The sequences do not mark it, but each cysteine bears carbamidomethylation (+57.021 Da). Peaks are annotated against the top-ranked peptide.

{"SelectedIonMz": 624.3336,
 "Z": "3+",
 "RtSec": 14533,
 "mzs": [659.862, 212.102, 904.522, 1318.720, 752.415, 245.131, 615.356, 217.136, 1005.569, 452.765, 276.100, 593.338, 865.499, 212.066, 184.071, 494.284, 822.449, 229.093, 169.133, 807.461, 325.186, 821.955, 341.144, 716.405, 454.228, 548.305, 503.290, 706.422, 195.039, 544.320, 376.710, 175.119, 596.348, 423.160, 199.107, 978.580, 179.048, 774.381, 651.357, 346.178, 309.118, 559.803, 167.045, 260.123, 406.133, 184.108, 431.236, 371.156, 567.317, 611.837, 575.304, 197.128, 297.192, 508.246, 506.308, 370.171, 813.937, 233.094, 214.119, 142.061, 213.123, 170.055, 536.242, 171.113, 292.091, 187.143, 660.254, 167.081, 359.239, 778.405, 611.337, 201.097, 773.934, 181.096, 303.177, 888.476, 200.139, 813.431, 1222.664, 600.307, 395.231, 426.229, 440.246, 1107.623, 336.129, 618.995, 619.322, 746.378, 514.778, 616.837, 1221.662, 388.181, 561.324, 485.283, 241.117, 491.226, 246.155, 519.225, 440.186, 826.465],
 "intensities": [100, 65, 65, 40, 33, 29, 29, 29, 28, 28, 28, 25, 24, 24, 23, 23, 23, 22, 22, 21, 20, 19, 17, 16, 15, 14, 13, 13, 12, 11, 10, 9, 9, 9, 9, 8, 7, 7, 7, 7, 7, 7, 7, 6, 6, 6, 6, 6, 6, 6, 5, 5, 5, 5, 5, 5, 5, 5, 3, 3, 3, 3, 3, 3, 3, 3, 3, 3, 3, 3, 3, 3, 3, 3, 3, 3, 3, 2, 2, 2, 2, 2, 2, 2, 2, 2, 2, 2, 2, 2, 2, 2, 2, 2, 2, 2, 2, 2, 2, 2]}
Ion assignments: y_1 +R at 175.119, y_3 +AG at 303.177, y_4 +Q at 431.236, y_5 +L at 544.320, y_6 +A at 615.356, y_7 +H at 752.415, y_7 2+ at 376.710, y_8 +I at 865.499, y_9 +I at 978.580, y_10 +E at 1107.623, y_11 +N at 1221.662, y_11 2+ at 611.337, y_12 +P at 1318.720, y_12 2+ at 659.862, y_13 2+ +I at 716.405, y_15 2+ +PN at 821.955, y_15 3+ at 548.305, b_2 +NN at 229.093, b_4 +PN at 440.186, b_2-NH3 at 212.066, b_3-NH3 at 309.118, b_4-NH3 at 423.160, b_5-NH3 at 536.242, a_2 at 201.097, internal PNI at 325.186, internal PNE at 341.144, internal IPNE at 454.228, internal PNEII at 567.317, y_15 2+ isotope at 822.449, y_11 isotope at 1222.664
What it could be: {"NNPNIPNEIIHALQAGR": "confident, 99%"}
Chemical formula: C80H131N27O25; Calculated monoisotopic mass: 1869.9809 Da; Precursor mass error: -1.1 ppm; Protein match: Heterogeneous nuclear ribonucleoprotein M (HNRNPM, P52272)

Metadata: Organism: Homo sapiens. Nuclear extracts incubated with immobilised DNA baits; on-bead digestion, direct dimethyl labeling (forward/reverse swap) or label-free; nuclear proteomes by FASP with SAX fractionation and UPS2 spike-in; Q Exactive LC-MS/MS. Conditions of this sample: strain: K562; treatment: none (nuclear proteome); extract: nuclear extract, FASP digest; method: label-free, SAX fractionation; fraction: SAX pH 11. Frag. method: HCD.